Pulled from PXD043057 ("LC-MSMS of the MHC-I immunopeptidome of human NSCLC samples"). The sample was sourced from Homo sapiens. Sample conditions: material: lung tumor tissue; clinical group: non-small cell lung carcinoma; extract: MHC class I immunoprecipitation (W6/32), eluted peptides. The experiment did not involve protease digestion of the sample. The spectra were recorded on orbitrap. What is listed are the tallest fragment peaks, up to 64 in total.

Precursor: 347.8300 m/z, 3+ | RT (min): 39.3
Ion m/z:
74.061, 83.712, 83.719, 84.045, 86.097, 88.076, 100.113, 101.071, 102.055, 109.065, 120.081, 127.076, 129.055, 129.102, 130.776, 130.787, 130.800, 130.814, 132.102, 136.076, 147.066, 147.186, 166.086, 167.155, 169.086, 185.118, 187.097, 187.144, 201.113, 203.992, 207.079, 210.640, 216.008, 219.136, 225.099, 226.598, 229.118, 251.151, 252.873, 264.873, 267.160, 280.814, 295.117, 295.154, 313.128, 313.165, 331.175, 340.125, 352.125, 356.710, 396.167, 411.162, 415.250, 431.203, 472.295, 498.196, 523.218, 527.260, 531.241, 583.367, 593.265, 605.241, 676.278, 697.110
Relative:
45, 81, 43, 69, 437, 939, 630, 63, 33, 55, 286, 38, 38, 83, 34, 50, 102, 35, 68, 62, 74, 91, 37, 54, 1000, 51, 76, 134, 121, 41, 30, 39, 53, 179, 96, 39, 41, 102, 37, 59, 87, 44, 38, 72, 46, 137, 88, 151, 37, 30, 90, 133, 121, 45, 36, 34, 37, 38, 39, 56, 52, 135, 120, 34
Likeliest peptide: SHDASLHQF
Reliability: 0.99
Elemental formula: C45H64N14O15; Mass error: +0.6 ppm; Share of listed intensity explained: 20%; Bond coverage: 6 of 8; Precursor neutral mass: 1040.468 Da; Stretches of unproven order: S1-H2, H7-Q8
Marked peaks:
166.09 y(1)
431.20 y(3)
225.10 b(2)
340.13 b(3)
411.16 b(4)
498.20 b(5)
527.26 y(4)-17
593.27 b(6)-18
84.05 immonium Q-17
86.10 immonium L/I
101.07 immonium Q
120.08 immonium F